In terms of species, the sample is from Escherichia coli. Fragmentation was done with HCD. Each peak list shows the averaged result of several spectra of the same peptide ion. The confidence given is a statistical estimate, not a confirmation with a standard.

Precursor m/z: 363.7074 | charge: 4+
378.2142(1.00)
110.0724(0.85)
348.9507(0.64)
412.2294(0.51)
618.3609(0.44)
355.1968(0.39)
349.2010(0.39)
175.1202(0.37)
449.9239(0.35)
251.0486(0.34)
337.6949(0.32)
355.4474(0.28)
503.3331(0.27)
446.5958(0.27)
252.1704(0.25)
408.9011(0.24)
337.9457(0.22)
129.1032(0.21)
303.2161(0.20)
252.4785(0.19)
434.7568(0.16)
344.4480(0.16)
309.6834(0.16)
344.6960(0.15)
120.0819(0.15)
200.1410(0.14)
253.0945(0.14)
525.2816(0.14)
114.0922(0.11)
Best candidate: NIREALHDSLKR, secure, 99%
Modified residues: none | Chemical formula: C61H106N22O19 | Calculated mass: 1450.8005 Da | Intensity explained: 52% | Protein match: Protein tas (tas, P0A9T4) | Protein positions: 109-120 | Order not shown by the fragments: R3-A5, S9-L10
Peaks accounted for:
mz,ion
175.1202,y1
303.2161,y2
503.3331,y4
252.1704,y4 2+
618.3609,y5
309.6834,y5 2+
378.2142,y6 2+
252.4785,y6 3+
434.7568,y7 2+
408.9011,y10 3+
446.5958,y11 3+
200.1410,a2
253.0945,HD internal
110.0724,imm. H